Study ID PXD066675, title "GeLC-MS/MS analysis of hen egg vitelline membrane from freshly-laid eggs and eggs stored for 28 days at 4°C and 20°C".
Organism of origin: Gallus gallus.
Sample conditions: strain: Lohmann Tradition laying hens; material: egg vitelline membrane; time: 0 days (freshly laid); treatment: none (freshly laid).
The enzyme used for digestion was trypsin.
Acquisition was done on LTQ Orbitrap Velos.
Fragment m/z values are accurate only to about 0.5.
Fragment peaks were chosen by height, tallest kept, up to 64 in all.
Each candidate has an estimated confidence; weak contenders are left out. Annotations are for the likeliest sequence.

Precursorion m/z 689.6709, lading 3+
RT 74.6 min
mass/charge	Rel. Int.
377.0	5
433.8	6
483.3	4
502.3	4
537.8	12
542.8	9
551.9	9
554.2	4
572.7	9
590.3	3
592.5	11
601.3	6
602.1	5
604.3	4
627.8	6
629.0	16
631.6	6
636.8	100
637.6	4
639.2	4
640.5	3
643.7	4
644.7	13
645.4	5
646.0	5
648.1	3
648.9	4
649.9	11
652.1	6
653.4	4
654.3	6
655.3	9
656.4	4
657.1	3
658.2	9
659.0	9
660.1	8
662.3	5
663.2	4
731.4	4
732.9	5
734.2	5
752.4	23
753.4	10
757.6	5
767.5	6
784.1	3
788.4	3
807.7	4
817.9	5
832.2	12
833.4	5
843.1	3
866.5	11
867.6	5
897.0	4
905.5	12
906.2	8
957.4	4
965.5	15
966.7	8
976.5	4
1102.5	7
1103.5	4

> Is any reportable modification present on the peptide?
Yes, list carbamidomethylation on C7.

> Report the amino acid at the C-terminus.
Lysine, written K.

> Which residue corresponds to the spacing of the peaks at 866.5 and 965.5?
A difference of 99.0 is observed; it matches valine (V), residue mass 99.1.

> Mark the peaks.
655.3 is y5, 752.4 is y6, 866.5 is y7, 965.5 is y8, 636.8 is y11²⁺, 832.2 is y14²⁺, 905.5 is y15²⁺, 502.3 is b9²⁺, 1102.5 is b10, 551.9 is b10²⁺, 601.3 is b11²⁺, 658.2 is b12²⁺, 542.8 is b10-H2O²⁺, 592.5 is b11-H2O²⁺, 656.4 is y5+i, 753.4 is y6+i, 867.6 is y7+i, 966.7 is y8+i, 1103.5 is b10+i

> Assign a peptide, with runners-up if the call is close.
GTVFETC[Carbamidomethyl]HAVVNPTPFYK
Assignment confidence: 99%

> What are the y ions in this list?
y5, y6, y7, y8, y11, y14 and y15.